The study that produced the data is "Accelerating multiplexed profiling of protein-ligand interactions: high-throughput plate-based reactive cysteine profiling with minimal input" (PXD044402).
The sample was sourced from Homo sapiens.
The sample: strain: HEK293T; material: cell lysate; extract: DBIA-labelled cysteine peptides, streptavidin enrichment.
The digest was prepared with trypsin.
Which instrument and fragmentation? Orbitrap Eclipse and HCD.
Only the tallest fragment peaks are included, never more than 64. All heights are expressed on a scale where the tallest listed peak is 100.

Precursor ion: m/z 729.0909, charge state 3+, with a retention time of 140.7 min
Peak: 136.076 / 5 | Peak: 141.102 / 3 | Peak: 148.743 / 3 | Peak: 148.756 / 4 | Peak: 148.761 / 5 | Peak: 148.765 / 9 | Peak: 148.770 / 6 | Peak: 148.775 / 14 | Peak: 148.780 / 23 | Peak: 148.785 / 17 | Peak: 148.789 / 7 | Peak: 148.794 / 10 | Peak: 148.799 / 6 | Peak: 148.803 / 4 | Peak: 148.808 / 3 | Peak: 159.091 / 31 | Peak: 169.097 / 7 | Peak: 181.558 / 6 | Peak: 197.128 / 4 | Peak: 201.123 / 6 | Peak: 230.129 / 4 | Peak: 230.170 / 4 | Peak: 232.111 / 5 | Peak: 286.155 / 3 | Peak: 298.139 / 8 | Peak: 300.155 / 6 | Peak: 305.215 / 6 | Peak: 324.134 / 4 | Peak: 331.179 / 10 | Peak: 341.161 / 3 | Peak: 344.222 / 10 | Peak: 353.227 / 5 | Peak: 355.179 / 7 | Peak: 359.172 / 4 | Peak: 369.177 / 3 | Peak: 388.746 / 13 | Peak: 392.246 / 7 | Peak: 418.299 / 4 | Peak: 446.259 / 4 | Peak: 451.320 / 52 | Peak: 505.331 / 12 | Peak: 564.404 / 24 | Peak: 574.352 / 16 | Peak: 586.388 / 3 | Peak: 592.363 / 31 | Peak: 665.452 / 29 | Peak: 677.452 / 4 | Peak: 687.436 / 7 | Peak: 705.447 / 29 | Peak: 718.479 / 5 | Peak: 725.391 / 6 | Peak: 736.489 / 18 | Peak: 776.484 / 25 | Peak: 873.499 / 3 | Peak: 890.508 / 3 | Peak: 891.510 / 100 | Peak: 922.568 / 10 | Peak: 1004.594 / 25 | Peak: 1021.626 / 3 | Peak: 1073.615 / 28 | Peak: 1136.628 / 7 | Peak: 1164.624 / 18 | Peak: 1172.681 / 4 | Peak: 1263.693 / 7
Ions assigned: 159.091 Imm-W; 201.123 int. LS; 286.155 int. VW; 300.155 int. LAD; 305.215 whole tag; 341.161 int. WAT-H2O; 359.172 int. WAT; 392.246 b1; 451.320 y1; 505.331 b2; 564.404 y2; 574.352 b3-H2O; 592.363 b3; 665.452 y3; 677.452 a4; 687.436 b4-H2O; 705.447 b4; 718.479 y4-H2O; 736.489 y4; 776.484 b5; 873.499 b6-H2O; 891.510 b6; 922.568 y5; 1004.594 b7; 1136.628 a8; 1164.624 b8; 1263.693 b9
Possible peptides:
- [TMTpro]-SLSLADLC[Carbamidomethyl]VWATLK[TMTpro] (prob. 0.99)
Elemental formula: C87[13C]14H167N19[15N]4O27S
Monoisotopic mass: 2184.2474 Da
Precursor mass error: +1.6 ppm
Intensity explained: 65%
Peptide ends: one end was not made by the enzyme
Order not shown by the fragments: none